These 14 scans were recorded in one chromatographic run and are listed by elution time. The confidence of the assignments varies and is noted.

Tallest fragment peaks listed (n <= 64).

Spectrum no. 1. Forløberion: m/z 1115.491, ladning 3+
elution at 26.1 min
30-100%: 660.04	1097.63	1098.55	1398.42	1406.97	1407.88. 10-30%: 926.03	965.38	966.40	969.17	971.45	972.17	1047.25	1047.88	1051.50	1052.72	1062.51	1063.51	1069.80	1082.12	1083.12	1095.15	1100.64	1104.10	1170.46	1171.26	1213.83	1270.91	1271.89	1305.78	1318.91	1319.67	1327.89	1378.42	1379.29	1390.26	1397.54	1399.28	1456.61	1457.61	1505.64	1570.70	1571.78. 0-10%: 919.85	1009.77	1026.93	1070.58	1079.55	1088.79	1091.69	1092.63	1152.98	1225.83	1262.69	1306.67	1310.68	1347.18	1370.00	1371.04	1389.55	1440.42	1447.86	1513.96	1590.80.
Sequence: TSEDVGTNNSSNSNSTN[Deamidated]NSDKKPSSEESIEGK
P(correct): 30%
Other possibilities: TSEDVGTNNSSNSNSTNN[Deamidated]SDKKPSSEESIEGK, 25%; TSEDVGTNNSSNSN[Deamidated]STNNSDKKPSSEESIEGK, 10%
These differ only in where the modification sits.
Precursor neutral mass: 3343.451 Da
Identified fragments, taking the likeliest candidate:
ion	m/z
y12(2+)	660.04
y26(3+)	919.85
y17(2+)	926.03
y9	965.38
y9 iso1	966.40
y19(2+)	1026.93
y10	1062.51
y10 iso1	1063.51
y31(3+)	1082.12
y22(2+)	1170.46
b14-H2O	1389.55
b27(2+) or y27(2+)	1406.97
y28(2+)	1456.61
b31-H2O(2+)	1590.80

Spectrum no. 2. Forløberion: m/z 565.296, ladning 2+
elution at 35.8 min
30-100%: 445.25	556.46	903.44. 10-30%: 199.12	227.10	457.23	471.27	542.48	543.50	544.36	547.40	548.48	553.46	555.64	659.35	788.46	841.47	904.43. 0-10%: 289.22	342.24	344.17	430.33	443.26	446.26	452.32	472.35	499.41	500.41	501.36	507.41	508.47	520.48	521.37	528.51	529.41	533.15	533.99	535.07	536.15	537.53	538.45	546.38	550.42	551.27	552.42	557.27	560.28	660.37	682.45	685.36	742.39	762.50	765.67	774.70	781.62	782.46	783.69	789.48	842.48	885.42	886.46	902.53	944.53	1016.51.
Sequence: IIN[Deamidated]EVDGVNR
P(correct): 99%
Monoisotopic mass: 1128.5775 Da | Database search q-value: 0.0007 | Precursor neutral mass: 1128.577 Da
Identified fragments:
ion	m/z
a2	199.12
b2	227.10
y2	289.22
b3	342.24
y4	445.25
y4 iso1	446.26
y8(2+)	452.32
b4	471.27
b4 iso1	472.35
b5-H2O	552.42
parent-H2O(2+)	556.46
y5	560.28
y6	659.35
y6 iso1	660.37
b6	685.36
b7	742.39
y7	788.46
y7 iso1	789.48
b8	841.47
b8 iso1	842.48
y8-H2O	885.42
y8	903.44
y8 iso1	904.43
y9	1016.51

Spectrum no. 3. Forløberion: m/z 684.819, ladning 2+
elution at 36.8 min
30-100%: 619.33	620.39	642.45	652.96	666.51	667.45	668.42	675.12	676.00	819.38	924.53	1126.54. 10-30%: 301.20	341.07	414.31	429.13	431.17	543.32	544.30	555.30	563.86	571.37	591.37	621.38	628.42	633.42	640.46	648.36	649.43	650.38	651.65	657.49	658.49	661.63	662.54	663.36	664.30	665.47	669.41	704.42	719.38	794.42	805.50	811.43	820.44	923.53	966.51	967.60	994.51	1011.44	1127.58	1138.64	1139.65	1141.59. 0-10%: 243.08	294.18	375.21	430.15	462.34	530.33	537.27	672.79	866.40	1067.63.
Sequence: IEDSLQPYEM[Oxidation]K
P(correct): 60%
Other possibilities: IEN[Deamidated]SLQPYEM[Oxidation]K, 5%
The evidence is split between these peptides.
Precursor neutral mass: 1367.623 Da
Identified fragments, taking the likeliest candidate:
ion	m/z
b2	243.08
y2	294.18
y9(2+)	563.86
y10(2+)	628.42
b6-H2O	668.42
b6-H2O iso1	669.41
y6	811.43
y7	924.53
y8	1011.44
y9	1126.54
y9 iso1	1127.58

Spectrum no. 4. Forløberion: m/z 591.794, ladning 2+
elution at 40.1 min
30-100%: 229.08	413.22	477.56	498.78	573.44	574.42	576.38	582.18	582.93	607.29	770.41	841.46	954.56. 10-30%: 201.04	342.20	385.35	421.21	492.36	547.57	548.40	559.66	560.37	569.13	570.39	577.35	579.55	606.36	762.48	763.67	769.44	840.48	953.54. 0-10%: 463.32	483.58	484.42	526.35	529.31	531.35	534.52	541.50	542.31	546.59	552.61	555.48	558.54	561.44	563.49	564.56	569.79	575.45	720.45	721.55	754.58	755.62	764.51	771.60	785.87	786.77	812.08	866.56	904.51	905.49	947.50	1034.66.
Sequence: VELAYN[Deamidated]AM[Oxidation]VR
P(correct): 95%
Monoisotopic mass: 1181.5751 Da | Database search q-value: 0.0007 | Precursor neutral mass: 1181.573 Da
Identified fragments:
ion	m/z
a2	201.04
b2	229.08
b3	342.20
b4	413.22
y3	421.21
y8(2+)	477.56
y4	492.36
b5	576.38
b5 iso1	577.35
y5	607.29
b7	762.48
y6	770.41
y6 iso1	771.60
y7	841.46
y8	954.56

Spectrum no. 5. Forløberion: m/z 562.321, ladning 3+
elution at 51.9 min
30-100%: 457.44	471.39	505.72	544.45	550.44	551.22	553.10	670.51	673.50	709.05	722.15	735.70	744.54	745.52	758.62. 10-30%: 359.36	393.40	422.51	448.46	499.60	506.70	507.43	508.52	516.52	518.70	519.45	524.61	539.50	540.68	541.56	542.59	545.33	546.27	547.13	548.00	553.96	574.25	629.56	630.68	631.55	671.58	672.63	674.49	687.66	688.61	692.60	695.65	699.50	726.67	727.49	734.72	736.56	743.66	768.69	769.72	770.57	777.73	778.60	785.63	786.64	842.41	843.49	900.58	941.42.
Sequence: LEKGIEN[Deamidated]GVANSILVK
P(correct): 90%
Monoisotopic mass: 1683.9407 Da | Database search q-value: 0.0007 | Precursor neutral mass: 1683.941 Da
Identified fragments:
ion	m/z
y3	359.36
b7(2+)	393.40
y8(2+)	422.51
b9(2+)	471.39
y10(2+)	508.52
y12(2+)	629.56
b6	670.51
b6 iso1	671.58
y6	673.50
y6 iso1	674.49
y14(2+)	722.15
y7	744.54
y7 iso1	745.52
y15(2+)	786.64
b8	842.41
y9	900.58
b9	941.42

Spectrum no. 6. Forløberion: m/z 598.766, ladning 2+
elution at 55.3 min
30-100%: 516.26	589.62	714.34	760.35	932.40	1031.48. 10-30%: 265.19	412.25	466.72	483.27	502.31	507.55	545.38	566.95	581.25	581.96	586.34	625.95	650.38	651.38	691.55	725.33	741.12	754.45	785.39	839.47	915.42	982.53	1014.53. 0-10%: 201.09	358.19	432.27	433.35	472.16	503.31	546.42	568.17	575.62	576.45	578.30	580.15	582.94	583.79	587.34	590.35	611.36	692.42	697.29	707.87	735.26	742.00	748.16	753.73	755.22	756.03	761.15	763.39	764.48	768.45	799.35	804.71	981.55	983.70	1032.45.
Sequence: DIENNQAM[Oxidation]VF
P(correct): 99%
Monoisotopic mass: 1195.5179 Da | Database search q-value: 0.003 | Precursor neutral mass: 1195.517 Da
Identified fragments:
ion	m/z
a2	201.09
y2	265.19
b3	358.19
y3	412.25
b4	472.16
y4	483.27
b5	586.34
b5 iso1	587.34
parent-H2O(2+)	589.62
y5	611.36
b6-NH3	697.29
b6	714.34
y6	725.33
b7-NH3	768.45
b7	785.39
y7	839.47
b8-NH3	915.42
b8	932.40
b9-NH3	1014.53
b9	1031.48
b9 iso1	1032.45

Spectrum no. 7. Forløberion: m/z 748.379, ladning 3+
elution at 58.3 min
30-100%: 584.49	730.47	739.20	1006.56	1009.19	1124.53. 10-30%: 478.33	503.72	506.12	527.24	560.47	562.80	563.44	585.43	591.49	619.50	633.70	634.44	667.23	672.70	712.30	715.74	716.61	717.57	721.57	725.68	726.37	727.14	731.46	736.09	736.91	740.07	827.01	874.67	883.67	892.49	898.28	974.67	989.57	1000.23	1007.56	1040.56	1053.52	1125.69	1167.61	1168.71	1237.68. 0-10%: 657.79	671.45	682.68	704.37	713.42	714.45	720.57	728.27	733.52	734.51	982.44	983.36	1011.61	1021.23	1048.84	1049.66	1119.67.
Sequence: IIPNEASQEAALNN[Deamidated]GEISLMK
P(correct): 90%
Monoisotopic mass: 2242.1151 Da | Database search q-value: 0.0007 | Precursor neutral mass: 2242.115 Da
Identified fragments:
ion	m/z
y4	478.33
b10(2+)	527.24
y10(2+)	560.47
b11(2+)	562.80
y5	591.49
b12(2+)	619.50
y6	720.57
b16(2+)	827.01
b17(2+)	883.67
y8	892.49
b9	982.44
y9	1006.56
y9 iso1	1007.56
y19(2+)	1009.19
b10	1053.52
y10	1119.67
b11	1124.53
b11 iso1	1125.69
b12	1237.68

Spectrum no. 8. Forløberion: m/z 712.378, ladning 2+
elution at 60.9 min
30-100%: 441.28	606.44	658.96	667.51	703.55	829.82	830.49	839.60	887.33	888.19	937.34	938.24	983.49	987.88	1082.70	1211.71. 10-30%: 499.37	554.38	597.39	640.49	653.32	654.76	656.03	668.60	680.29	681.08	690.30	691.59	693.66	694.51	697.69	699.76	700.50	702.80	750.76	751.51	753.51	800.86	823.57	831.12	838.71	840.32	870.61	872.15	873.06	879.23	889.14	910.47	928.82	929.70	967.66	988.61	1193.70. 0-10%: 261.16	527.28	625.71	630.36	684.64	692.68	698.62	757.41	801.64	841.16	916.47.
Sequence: IVEN[Deamidated]GSGVLIYMK
P(correct): 99%
Monoisotopic mass: 1422.7429 Da | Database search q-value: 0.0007 | Precursor neutral mass: 1422.741 Da
Identified fragments:
ion	m/z
y3	441.28
y4	554.38
y11(2+)	606.44
a7	630.36
y12(2+)	656.03
y5	667.51
y5 iso1	668.60
parent-H2O(2+)	703.55
b8	757.41
y7	823.57
b9	870.61
y8	910.47
y9	967.66
b10	983.49
y10	1082.70
y11-H2O	1193.70
y11	1211.71

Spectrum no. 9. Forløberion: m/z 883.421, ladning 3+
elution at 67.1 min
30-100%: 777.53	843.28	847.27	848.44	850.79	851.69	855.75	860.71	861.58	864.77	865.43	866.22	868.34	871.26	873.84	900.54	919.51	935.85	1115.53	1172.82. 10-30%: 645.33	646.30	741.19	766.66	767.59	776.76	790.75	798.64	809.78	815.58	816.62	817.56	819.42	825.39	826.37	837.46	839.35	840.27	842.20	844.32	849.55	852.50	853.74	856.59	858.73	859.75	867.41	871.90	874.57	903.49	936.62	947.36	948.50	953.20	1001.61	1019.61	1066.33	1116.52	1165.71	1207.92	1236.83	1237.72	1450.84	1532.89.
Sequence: VPEGFTIVANTNDC[Propionamide]PVAAMENVER as its M+1 isotope
P(correct): 90%
Monoisotopic mass: 2646.2418 Da | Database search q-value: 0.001 | Precursor neutral mass: 2647.241 Da (M+1 peak)
Identified fragments:
ion	m/z
y11(2+)	645.33
y5	646.30
y6	777.53
b15(2+) or a8	815.58
y7	848.44
y7 iso1	849.55
b16(2+)	864.77
b17(2+)	900.54
y8	919.51
b18(2+)	935.85
b19(2+) or y9-NH3	1001.61
b20(2+)	1066.33
y10	1115.53
y10 iso1	1116.52
b22(2+)	1172.82
b14	1532.89

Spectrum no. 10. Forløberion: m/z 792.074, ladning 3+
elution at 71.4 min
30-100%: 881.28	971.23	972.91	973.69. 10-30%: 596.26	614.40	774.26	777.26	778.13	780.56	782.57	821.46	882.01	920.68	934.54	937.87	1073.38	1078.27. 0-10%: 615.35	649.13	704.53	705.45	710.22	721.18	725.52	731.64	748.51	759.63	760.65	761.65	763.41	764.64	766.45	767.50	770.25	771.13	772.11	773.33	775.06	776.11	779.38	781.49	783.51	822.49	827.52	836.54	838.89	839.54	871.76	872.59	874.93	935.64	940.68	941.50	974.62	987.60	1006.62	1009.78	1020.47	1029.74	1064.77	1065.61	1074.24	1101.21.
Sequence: SGGTVVIPMASDPDIIN[Deamidated]GAFANVK
P(correct): 30%
Precursor neutral mass: 2373.200 Da
Identified fragments:
ion	m/z
b7	614.40
b7 iso1	615.35
b15(2+)	721.18
y8	821.46
y8 iso1	822.49
y17(2+)	881.28
y9	934.54
y9 iso1	935.64
y18(2+)	937.87
b20(2+)	972.91
y21-H2O(2+)	1078.27

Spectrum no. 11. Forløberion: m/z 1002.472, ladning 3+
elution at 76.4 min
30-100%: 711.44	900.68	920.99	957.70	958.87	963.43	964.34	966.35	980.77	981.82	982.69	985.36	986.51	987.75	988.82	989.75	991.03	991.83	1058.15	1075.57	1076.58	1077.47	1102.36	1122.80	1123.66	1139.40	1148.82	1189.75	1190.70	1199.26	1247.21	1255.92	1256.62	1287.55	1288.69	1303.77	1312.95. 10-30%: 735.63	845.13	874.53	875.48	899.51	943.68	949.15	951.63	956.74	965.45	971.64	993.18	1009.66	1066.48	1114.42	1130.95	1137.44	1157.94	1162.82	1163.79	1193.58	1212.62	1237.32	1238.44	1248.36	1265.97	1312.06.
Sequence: DIHDLSVDDLYTVNSEISN[Deamidated]YTNIQHV
P(correct): 45%
Other possibilities: DIHDLSVDDLYTVN[Deamidated]SEISNYTNIQHV, 30%
These differ only in where the modification sits.
Precursor neutral mass: 3004.394 Da
Identified fragments, taking the likeliest candidate:
ion	m/z
y6	711.44
y7	874.53
b17-H2O(2+)	956.74
y8-H2O	971.64
y8	989.75
b19(2+)	1066.48
y9	1076.58
y9 iso1	1077.47
b10	1123.66
y10	1189.75
y10 iso1	1190.70
b22(2+)	1255.92

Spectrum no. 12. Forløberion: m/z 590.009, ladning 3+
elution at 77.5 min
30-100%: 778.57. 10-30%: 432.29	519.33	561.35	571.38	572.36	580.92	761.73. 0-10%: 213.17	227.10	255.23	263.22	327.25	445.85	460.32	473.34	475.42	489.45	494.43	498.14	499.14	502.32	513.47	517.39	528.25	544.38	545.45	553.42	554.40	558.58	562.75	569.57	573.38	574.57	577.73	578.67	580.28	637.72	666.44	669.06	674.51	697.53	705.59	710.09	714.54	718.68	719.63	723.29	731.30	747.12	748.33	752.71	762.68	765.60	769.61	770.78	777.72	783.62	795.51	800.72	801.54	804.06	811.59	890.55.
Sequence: VIPAIGTLIESLEGEVK
P(correct): 99%
Monoisotopic mass: 1767.0030 Da | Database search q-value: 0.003 | Precursor neutral mass: 1767.005 Da
Identified fragments:
ion	m/z
b2	213.17
y4	432.29
y8(2+)	445.85
b5	494.43
y9(2+)	502.32
y5-NH3	544.38
y5	561.35
y6	674.51
b8	765.60
y15(2+)	778.57
b16(2+)	811.59
y8	890.55

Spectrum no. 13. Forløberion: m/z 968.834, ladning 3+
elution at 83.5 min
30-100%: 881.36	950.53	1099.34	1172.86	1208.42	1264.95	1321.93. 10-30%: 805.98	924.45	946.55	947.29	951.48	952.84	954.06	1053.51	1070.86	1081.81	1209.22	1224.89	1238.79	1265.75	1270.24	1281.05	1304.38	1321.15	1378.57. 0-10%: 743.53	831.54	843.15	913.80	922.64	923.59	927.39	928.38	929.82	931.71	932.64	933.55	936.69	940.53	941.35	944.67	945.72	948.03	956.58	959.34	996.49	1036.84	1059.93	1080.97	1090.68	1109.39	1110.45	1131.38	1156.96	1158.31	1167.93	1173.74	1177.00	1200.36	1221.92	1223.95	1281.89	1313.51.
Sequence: YVLIAM[Oxidation]GSVTETIEETIDYLNAKGEK as its M+1 isotope
P(correct): 55%
Other possibilities: YVLIAM[Oxidation]GSVTETIEETIDYLN[Deamidated]AKGEK, 15%
Either deamidation, or the instrument picked a heavier isotope.
Precursor neutral mass: 2903.480 Da (M+1 peak)
Identified fragments, taking the likeliest candidate:
ion	m/z
y22(3+)	805.98
y24(3+)	881.36
y8	922.64
b9	950.53
b9 iso1	951.48
y19(2+)	1070.86
y20(2+)	1099.34
y21(2+)	1172.86
y22(2+)	1208.42
y23(2+)	1264.95
y24(2+)	1321.15

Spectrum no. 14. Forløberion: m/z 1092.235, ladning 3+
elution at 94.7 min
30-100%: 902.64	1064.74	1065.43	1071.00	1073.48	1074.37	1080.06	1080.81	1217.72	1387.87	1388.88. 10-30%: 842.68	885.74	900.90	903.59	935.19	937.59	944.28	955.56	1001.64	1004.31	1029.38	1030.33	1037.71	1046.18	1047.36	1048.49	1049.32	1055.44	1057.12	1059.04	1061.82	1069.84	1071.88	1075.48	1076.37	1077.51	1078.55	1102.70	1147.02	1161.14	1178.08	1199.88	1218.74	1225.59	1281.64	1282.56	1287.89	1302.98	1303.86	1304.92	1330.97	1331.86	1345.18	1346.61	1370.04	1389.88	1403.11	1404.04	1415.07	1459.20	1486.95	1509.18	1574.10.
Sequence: EQVIIENKKENEVM[Oxidation]SVGLDTVNNVESLVK as its M+1 isotope
P(correct): 75%
Other possibilities: EQVIIENKKEN[Deamidated]EVM[Oxidation]SVGLDTVNNVESLVK, 15%; EQVIIEN[Deamidated]KKENEVM[Oxidation]SVGLDTVNNVESLVK, 5%
Either deamidation, or the instrument picked a heavier isotope.
Precursor neutral mass: 3273.683 Da (M+1 peak)
Identified fragments, taking the likeliest candidate:
ion	m/z
y8	902.64
y8 iso1	903.59
b8-NH3	937.59
b16(2+)	944.28
y9	1001.64
b18(2+)	1029.38
b9-H2O	1064.74
y10	1102.70
y11	1217.72
y11 iso1	1218.74
y12	1330.97
y12 iso1	1331.86
y13	1387.87
y13 iso1	1388.88
y25(2+)	1403.11
b25(2+)	1415.07
y14	1486.95
y27(2+)	1509.18

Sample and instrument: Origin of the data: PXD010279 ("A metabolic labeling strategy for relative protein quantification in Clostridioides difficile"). The sample was prepared from Clostridioides difficile 630. Sample conditions: strain: 630Δerm; material: cells; extract: cytosolic protein fraction; medium: brain heart infusion (BHI) complex medium; time: late exponential phase; internal standard: 15N-labelled cells grown on 15N-CDCM. Peptides were produced with trypsin as the protease. The mass spectrometer used was LTQ Orbitrap Velos, with CID as the fragmentation method. Fragments were measured at unit resolution, so match them within 0.5 m/z.